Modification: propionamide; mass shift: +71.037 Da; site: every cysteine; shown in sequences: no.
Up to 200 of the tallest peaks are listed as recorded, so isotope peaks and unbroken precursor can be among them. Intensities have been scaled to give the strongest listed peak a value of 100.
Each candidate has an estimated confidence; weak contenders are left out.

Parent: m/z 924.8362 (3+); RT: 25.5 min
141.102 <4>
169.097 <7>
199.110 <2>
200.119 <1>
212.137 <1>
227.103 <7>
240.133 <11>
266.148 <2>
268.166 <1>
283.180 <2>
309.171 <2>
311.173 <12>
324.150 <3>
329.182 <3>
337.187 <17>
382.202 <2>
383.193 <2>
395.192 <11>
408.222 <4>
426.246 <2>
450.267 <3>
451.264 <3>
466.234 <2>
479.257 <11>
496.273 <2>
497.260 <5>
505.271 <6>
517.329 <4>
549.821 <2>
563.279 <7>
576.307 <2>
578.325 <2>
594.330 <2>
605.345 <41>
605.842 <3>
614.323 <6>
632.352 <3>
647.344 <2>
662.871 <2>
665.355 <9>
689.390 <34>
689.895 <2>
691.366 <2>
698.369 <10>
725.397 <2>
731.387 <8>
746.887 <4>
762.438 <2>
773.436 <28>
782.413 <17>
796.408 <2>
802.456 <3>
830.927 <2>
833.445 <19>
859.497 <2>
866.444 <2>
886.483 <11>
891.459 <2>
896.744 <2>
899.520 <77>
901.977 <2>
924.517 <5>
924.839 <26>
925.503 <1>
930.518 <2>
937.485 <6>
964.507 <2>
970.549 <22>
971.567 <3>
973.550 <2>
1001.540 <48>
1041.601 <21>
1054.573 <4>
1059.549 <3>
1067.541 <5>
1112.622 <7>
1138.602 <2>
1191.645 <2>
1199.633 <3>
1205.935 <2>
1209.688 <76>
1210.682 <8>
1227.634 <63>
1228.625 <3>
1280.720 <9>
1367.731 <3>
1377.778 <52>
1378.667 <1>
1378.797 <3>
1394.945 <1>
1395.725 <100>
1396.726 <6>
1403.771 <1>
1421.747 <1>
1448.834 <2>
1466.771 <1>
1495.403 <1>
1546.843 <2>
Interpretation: KAEPAPAPAPAPEPAPAPAAAPAVDLSAVK 0.99
Modifications: none; Chemical formula: C126H202N32O38; Cleavages seen: 19 of 29; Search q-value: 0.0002; Protein: Myosin, light chain 1, alkali; skeletal, fast (myl1, A0A8C4DMM2); Position in protein: 13-42; Taxon: Dicentrarchus labrax; Order not shown by the fragments: K1-E3, P4-A5, P8-A9, P12-E13, A23-V24, L26-K30
Peak identities:
- 141.102: PA-CO internal
- 169.097: PA internal
- 227.103: EP internal
- 240.133: b5-H2O++
- 266.148: PAP internal
- 268.166: PAV internal
- 311.173: b3-H2O+
- 329.182: b3+
- 337.187: PAPA internal
- 383.193: PAVD internal
- 395.192: EPAP internal
- 408.222: b4-H2O+
- 450.267: y9++
- 479.257: b5-H2O+
- 496.273: PAVDL internal
- 517.329: y5+
- 563.279: PAPAPE internal
- 576.307: b6-H2O+
- 594.330: b6+
- 605.345: y13++
- 605.842: y13++ M+1
- 614.323: b13++
- 632.352: y6+
- 647.344: b7-H2O+
- 665.355: b7+
- 689.390: y15++
- 689.895: y15++ M+1
- 698.369: b15++
- 746.887: b16++
- 773.436: y17++
- 782.413: b17++
- 802.456: y8+
- 830.927: b18++
- 833.445: b9+
- 866.444: b19++
- 886.483: y19++
- 899.520: y9+
- 901.977: b20++
- 924.839: precursor+++
- 930.518: b10+
- 937.485: b21++
- 970.549: y10+
- 973.550: a11+
- 1001.540: b11+
- 1041.601: y11+
- 1054.573: y23++
- 1112.622: y12+
- 1138.602: y25++
- 1199.633: a13+
- 1209.688: y13+
- 1210.682: y13+ M+1
- 1227.634: b13+
- 1280.720: y14+
- 1367.731: a15+
- 1377.778: y15+
- 1395.725: b15+
- 1396.726: b15+ M+1
- 1448.834: y16+

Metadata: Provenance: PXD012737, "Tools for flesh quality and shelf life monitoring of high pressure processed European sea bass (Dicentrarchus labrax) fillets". Source organism: Dicentrarchus labrax. Experimental condition: run type: pooled QC. The proteins were cleaved with trypsin. Instrument used: TripleTOF 5600.